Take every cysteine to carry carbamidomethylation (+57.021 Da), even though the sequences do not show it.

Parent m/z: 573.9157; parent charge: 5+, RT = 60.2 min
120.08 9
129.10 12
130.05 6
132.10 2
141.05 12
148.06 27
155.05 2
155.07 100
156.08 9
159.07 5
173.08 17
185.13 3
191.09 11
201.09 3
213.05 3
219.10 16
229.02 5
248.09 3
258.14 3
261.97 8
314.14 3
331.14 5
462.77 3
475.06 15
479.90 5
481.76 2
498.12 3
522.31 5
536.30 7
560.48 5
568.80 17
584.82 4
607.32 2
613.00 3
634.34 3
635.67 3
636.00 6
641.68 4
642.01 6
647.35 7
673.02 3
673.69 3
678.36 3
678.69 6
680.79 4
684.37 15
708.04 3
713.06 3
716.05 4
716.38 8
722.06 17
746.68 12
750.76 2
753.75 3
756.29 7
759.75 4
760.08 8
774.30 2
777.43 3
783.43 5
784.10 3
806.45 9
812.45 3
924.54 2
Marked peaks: y1-H2O (130.05), y1 (148.06), y2-H2O (201.09), y2 (219.10), int(ASV) (258.14), b9++ (584.82), b10++ (634.34), b17+++ (641.68), b17+++ M+1 (642.01), b18+++ (684.37), b19+++ (722.06), b20+++ (759.75), b20+++ M+1 (760.08), b13++ (777.43), b21+++ (783.43), b22+++ (812.45)
What it could be: {"KIREQNRQDVKSAGPQSQLLASVIAE": "strong, 90%"}
PTMs: none | Elemental formula: C121H209N39O41 | Theoretical neutral mass: 2864.5468 Da | Intensity explained: 25% | Backbone bonds with an ion: 11 of 25 | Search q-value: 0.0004 | Protein match: Beta-adducin (ADD2, P35612) | Position in protein: 501-526 | Measured neutral mass: 2864.542 Da | Stretches of unproven order: K1-D9, K11-A13, G14-S17, V23-I24

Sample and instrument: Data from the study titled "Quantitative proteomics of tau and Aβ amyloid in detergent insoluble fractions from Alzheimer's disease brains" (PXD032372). The specimen is from Homo sapiens. Sample details: material: frontal cortex; clinical group: Alzheimer's disease. Proteins were proteolysed with Lys-N. These are HCD spectra acquired on Orbitrap Eclipse.